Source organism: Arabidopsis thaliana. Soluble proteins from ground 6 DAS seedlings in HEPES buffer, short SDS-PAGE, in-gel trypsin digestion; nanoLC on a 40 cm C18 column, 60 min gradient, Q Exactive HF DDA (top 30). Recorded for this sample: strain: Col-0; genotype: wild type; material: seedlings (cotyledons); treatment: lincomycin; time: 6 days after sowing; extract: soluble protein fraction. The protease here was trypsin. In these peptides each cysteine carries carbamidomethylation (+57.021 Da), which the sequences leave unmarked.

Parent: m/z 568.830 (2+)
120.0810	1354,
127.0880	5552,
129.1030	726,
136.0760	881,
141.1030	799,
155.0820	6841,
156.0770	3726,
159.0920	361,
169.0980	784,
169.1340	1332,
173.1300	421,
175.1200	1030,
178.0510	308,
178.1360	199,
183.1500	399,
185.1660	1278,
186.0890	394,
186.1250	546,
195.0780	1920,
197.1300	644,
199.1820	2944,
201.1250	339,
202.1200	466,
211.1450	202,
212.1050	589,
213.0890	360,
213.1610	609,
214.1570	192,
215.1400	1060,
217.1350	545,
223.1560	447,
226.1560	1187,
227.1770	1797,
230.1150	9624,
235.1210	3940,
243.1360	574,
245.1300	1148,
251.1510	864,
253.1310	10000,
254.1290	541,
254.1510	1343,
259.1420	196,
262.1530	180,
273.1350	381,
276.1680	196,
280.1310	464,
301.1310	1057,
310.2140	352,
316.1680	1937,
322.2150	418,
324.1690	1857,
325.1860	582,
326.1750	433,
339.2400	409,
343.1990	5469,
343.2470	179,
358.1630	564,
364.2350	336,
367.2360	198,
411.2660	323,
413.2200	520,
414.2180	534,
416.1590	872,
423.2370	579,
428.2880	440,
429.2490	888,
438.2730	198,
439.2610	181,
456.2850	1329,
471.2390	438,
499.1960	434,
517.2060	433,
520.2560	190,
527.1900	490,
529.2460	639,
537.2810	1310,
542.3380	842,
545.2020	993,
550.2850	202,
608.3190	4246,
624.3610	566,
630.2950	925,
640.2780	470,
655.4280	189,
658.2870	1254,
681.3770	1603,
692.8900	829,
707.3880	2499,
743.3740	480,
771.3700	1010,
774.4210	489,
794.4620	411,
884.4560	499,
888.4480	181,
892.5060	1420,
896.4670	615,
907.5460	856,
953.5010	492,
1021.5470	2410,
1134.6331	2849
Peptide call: TQLLIPFAPH
Certainty: 99%
Modifications: none
Calculated mass: 1135.6390 Da
Bond coverage: 7 of 9
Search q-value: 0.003
Measured neutral mass: 1135.645 Da
Termini: one end was not made by the enzyme
Order not fixed by the main ion series: T1-Q2, I5-P6
Fragment matches:
156.0770  y1 +H
253.1310  y2 +P
324.1690  y3 +A
471.2390  y4 +F
681.3770  y6 +IP
794.4620  y7 +L
907.5460  y8 +L
230.1150  b2 +TQ
343.1990  b3 +L
456.2850  b4 +L
235.1210  y2-H2O
212.1050  b2-H2O
213.0890  b2-NH3
325.1860  b3-H2O
326.1750  b3-NH3
438.2730  b4-H2O
439.2610  b4-NH3
202.1200  a2
428.2880  a4
316.1680  internal PFA
413.2200  internal PFAP
120.0810  imm F